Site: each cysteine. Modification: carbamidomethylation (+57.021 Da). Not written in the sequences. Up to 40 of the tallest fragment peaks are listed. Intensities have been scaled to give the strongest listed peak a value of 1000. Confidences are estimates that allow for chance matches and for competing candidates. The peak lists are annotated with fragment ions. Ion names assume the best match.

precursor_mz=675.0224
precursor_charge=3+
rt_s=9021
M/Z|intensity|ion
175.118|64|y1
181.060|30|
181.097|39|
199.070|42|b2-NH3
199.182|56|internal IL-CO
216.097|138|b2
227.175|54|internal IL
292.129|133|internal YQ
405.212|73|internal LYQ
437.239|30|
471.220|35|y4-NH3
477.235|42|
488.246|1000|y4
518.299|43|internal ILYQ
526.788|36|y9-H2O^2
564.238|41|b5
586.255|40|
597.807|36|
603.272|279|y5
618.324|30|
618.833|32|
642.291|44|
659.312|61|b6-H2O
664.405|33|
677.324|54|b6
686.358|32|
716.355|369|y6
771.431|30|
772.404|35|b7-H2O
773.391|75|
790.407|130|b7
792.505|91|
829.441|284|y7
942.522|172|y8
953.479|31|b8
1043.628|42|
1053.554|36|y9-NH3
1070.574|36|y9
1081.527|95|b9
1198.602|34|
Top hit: SQFNSILYQLLLDPSER - secure, 99%
Modified residues: none
Calculated monoisotopic mass: 2022.0422 Da
Bonds covered: 11 of 16
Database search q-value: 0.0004
Order taken from the database: S1-Q2, F3-S5, P14-E16

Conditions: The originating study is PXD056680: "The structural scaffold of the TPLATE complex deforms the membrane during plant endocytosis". The sample was sourced from Arabidopsis thaliana. Enzyme: trypsin.